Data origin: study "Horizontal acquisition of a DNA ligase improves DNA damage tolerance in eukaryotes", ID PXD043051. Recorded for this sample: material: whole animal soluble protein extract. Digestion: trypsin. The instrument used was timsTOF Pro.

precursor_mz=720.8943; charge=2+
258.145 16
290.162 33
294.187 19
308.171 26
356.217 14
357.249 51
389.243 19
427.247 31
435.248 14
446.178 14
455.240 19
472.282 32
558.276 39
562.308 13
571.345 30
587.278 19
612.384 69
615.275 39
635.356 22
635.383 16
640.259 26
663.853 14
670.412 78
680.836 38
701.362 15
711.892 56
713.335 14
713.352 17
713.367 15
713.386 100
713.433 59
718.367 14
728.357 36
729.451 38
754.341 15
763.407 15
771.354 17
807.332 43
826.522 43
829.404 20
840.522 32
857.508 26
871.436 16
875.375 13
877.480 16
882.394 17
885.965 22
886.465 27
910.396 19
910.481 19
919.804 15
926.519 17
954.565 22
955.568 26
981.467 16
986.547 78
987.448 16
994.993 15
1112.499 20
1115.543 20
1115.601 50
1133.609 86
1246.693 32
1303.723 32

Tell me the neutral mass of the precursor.
Subtract 1.00728 from the m/z and multiply the result by 2: 1439.774 Da.

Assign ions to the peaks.
1133.609: y10, 986.547: y9, 612.384: y6, 713.433: y7, 711.892: prec-H2O²⁺, 1115.601: y10-H2O, 826.522: y8, 615.275: b5, 728.357: b6, 290.162: b3-H2O, 1303.723: y12, 1246.693: y11, 427.247: a4, 308.171: b3, 829.404: b7, 455.240: b4, 587.278: a5

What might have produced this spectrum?
HGLFC[Carbamidomethyl]ITPAVAVR
Confidence: confident
Runners-up: none in contention

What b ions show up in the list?
b3, b4, b5, b6 and b7.

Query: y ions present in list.
y6, y7, y8, y9, y10, y11 and y12.

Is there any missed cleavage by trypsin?
It has none.